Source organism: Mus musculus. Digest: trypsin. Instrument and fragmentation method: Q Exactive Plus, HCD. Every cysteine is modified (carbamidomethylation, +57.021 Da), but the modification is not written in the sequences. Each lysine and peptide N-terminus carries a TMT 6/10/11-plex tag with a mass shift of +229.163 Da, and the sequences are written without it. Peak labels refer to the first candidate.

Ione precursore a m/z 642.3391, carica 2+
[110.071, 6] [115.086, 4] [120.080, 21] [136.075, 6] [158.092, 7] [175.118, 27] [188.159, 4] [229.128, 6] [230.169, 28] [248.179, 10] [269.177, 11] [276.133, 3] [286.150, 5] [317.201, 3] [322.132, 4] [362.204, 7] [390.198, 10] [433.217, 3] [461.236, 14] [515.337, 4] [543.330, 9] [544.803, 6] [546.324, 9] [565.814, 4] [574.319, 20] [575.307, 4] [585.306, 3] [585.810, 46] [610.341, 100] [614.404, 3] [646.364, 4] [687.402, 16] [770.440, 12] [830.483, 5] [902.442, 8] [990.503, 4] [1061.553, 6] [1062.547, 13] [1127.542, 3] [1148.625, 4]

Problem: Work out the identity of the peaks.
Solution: y1 175.118, b1 390.198, b2 461.236, b3 574.319, b4 687.402, y1-NH3 158.092, y2-NH3 286.150, y3-NH3 433.217, y5-CH4SO 646.364, y7-CH4SO 830.483, b5-CH4SO 770.440, a1 362.204, a3 546.324, precursor-CH4SO++ 610.341, imm F 120.080, cleaved tag 230.169

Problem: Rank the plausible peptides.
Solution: CAILM(ox)FQR
Probability: 99%